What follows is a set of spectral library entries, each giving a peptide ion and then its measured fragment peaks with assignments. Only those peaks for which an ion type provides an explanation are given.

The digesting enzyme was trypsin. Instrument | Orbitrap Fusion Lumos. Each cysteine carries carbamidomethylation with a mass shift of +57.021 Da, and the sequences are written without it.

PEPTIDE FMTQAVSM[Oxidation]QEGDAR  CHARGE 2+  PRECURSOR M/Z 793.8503
    175.119 0.25 y1
    246.156 0.78 y2
    251.121 0.51 a2
    279.116 0.19 b2
    299.171 0.09 internal QAV
    301.151 0.26 internal TQA
    362.154 0.11 b3-H2O
    547.239 0.09 y5
    658.279 0.08 y6-NH3
    675.299 0.10 y6
    758.338 0.11 y7-CH4SO
    845.373 1.00 y8-CH4SO
    909.370 0.50 y8
    944.438 0.80 y9-CH4SO
    1008.445 0.10 y9
    1079.483 0.17 y10
    1143.536 0.19 y11-CH4SO
    1244.581 0.36 y12-CH4SO
ID confidence: confident